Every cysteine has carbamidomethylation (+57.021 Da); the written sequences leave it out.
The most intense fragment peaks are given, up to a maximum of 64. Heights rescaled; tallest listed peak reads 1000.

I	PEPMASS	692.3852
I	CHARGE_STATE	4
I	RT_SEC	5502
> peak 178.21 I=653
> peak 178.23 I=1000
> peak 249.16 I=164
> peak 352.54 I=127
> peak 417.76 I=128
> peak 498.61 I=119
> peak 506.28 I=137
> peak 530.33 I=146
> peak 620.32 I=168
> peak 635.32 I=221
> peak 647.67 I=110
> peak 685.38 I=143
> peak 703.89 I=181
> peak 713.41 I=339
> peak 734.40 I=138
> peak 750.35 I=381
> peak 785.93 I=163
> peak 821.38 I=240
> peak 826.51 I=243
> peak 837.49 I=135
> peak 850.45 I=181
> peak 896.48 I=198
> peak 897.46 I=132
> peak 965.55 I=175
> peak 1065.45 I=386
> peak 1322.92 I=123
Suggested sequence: KGISDLVLK(+114.04)EYLDNVQLGHILER
How sure: 85%
Runners-up: K(+114.04)GISDLVLKEYLDNVQLGHILER (5%)
Positional isomers that this scan does not fully resolve.
PTMs: a diglycine remnant of ubiquitin on K9
Molecular formula: C123H204N34O38
Explained intensity: 27%
Bonds covered: 6 of 22
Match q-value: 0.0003
Source protein: ATP-binding cassette sub-family D member 3 (ABCD3, P28288)
Fragment matches (best match):
530.33: y4
837.49: y7
965.55: y8
703.89: y12²⁺
647.67: y15³⁺
685.38: y16³⁺
713.41: b7
826.51: b8
785.93: b13-H2O²⁺

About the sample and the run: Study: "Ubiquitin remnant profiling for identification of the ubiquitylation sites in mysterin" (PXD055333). Organism: Homo sapiens. Peptides were generated by digestion with trypsin. The instrument was Orbitrap Fusion Lumos, and the fragmentation method was HCD.